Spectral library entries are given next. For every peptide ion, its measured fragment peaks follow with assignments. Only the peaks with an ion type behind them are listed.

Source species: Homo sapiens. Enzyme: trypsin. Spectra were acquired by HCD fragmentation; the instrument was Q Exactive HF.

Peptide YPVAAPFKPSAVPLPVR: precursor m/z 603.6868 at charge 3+
Mz 120.081 Int 64.9 = immonium F
Mz 136.076 Int 41.5 = immonium Y
Mz 175.119 Int 20.8 = y1
Mz 233.128 Int 19.3 = a2
Mz 256.130 Int 11.2 = internal PSA
Mz 261.123 Int 22.2 = b2
Mz 268.165 Int 17.7 = internal PVA
Mz 339.203 Int 16.4 = internal PVAA
Mz 371.239 Int 16.8 = y3
Mz 373.222 Int 27.5 = internal PFK
Mz 581.378 Int 76.1 = y5
Mz 654.399 Int 14.2 = y12++
Mz 680.447 Int 8.0 = y6
Mz 725.435 Int 11.0 = y14++
Mz 774.970 Int 8.7 = y15++
Mz 838.516 Int 12.0 = y8
Mz 935.568 Int 100.0 = y9
ID confidence: confident